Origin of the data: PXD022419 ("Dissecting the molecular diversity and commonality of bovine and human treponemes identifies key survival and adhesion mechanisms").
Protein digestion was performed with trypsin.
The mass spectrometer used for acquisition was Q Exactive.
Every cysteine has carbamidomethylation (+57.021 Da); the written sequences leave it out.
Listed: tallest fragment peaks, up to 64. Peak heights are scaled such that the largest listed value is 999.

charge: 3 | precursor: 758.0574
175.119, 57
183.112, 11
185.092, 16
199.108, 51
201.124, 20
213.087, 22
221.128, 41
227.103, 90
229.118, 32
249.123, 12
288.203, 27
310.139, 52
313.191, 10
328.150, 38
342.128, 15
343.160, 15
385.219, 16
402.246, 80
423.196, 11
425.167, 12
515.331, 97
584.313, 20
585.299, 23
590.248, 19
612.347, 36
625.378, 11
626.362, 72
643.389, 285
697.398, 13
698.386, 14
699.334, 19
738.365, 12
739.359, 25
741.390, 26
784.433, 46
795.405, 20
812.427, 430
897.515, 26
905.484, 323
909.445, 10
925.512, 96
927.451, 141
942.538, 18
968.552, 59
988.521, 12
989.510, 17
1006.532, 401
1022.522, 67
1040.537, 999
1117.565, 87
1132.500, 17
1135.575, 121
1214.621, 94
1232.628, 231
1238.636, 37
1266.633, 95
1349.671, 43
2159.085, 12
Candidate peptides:
  IDNLRAEIDPETFDQLNIR - 0.99
Theoretical neutral mass: 2271.1495 Da
Intensity explained: 94%
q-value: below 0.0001
Neutral mass: 2271.150 Da
Order not fixed by the main ion series: L4-R5, A6-E7, F13-D14
Ions assigned: 175.119 is y1; 185.092 is internal-DP-28; 199.108 is internal-PE-28; 201.124 is a2; 213.087 is internal-DP; 221.128 is internal-TF-28; 227.103 is internal-PE; 229.118 is b2; 249.123 is internal-TF; 288.203 is y2; 310.139 is internal-PET-18; 328.150 is internal-PET; 342.128 is internal-DPE; 343.160 is b3; 385.219 is y3-17; 402.246 is y3; 515.331 is y4; 590.248 is internal-PETFD; 612.347 is b5; 626.362 is y5-17; 643.389 is y5; 741.390 is y6-17; 784.433 is a7; 812.427 is b7; 897.515 is a8; 905.484 is y7; 925.512 is b8; 927.451 is b16-17(2+); 988.521 is y8-18; 989.510 is y8-17; 1006.532 is y8; 1022.522 is y17(2+); 1040.537 is b9; 1117.565 is y9-18; 1135.575 is y9; 1214.621 is y10-18; 1232.628 is y10; 1238.636 is a11; 1266.633 is b11; 1349.671 is b12-18; 2159.085 is y18